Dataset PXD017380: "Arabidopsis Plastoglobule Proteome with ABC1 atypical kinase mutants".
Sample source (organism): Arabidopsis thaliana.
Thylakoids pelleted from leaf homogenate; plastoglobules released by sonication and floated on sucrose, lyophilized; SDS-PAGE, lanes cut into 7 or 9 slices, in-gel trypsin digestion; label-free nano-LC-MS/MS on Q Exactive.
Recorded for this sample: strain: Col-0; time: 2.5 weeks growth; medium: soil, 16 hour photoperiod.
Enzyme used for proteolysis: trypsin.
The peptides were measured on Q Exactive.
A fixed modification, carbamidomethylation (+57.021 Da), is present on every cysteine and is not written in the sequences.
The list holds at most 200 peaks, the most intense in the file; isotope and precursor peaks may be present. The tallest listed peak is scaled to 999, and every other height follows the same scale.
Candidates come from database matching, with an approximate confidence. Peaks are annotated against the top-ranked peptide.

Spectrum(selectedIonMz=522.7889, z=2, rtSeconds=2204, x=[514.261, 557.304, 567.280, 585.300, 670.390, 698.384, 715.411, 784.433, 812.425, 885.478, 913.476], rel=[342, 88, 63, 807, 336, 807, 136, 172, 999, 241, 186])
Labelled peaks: 514.261 [b4], 585.300 [b5 +A], 698.384 [b6 +L], 812.425 [b7 +N], 913.476 [b8 +T], 557.304 [a5], 670.390 [a6], 784.433 [a7], 885.478 [a8]
Possible identities:
  [Formyl]-TRVEALNTI: 70%
  T[Formyl]RVEALNTI: 15%
Organism: Arabidopsis thaliana